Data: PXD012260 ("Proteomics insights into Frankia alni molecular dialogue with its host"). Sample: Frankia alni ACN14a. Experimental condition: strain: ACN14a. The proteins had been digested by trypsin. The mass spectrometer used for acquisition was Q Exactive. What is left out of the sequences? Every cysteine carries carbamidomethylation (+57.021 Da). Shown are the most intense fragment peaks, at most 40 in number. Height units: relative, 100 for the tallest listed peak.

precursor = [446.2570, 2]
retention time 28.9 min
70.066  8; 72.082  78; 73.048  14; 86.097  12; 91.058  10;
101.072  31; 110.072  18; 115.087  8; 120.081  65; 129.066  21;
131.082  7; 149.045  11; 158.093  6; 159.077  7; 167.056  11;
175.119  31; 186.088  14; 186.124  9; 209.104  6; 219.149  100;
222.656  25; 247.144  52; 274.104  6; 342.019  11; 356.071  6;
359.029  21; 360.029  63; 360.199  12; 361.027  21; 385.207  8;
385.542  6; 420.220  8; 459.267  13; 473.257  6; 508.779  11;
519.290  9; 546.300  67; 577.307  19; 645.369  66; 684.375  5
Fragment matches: 175.119 -> y1 +R, 360.199 -> y3 +AN, 459.267 -> y4 +V, 546.300 -> y5 +S, 645.369 -> y6 +V, 247.144 -> b2 +VF, 158.093 -> y1-NH3, 219.149 -> a2, 186.088 -> internal AN, 72.082 -> V immonium, 120.081 -> F immonium
Matches:
  VFVSVANR (high, 99%)
Elemental formula: C40H66N12O11
Precursor mass error: +2.3 ppm
Intensity explained: 56%
Protein: Carbamoyl phosphate synthase large chain (carB, Q0RF81)
Protein's organism: Frankia alni
Observed mass: 890.499 Da
Residues whose order the peaks leave open: V1-F2, A6-N7